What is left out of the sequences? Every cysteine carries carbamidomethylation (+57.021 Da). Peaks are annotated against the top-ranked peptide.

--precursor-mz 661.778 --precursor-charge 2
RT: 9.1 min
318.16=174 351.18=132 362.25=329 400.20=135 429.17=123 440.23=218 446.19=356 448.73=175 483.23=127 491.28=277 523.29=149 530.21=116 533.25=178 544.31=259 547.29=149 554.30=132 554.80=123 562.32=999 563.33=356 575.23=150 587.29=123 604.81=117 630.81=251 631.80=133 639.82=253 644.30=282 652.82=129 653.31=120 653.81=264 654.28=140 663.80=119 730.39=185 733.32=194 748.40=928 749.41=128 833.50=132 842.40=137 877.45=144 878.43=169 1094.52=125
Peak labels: y3 (362.25) | y4 (491.28) | y5 (562.32) | y6 (748.40) | y7 (877.45) | b4 (446.19) | b5 (575.23) | y5-H2O (544.31) | y6-H2O (730.39) | b4-NH3 (429.17) | a6 (733.32) | parent-H2O^2 (652.82) | y5 isotope (563.33) | y6 isotope (749.41)
Top hit: DNSEEWAESQK, 99%
PTMs: none; Molecular formula: C54H79N15O24; Bonds covered: 5 of 10; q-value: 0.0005; Organism: Saccharomyces cerevisiae; Observed mass: 1321.541 Da; Termini: one end was not made by the enzyme; Residues the ladder does not order: D1-E4, S9-K11

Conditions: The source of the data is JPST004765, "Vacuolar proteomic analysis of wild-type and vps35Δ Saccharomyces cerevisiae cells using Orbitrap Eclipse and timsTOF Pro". Sampled organism(s): Saccharomyces cerevisiae. Experimental condition: strain: BY4741; material: isolated vacuoles; genotype: vps35 deletion; time: stationary phase. The peptides result from digestion with trypsin. Fragment tolerance: 0.5 m/z.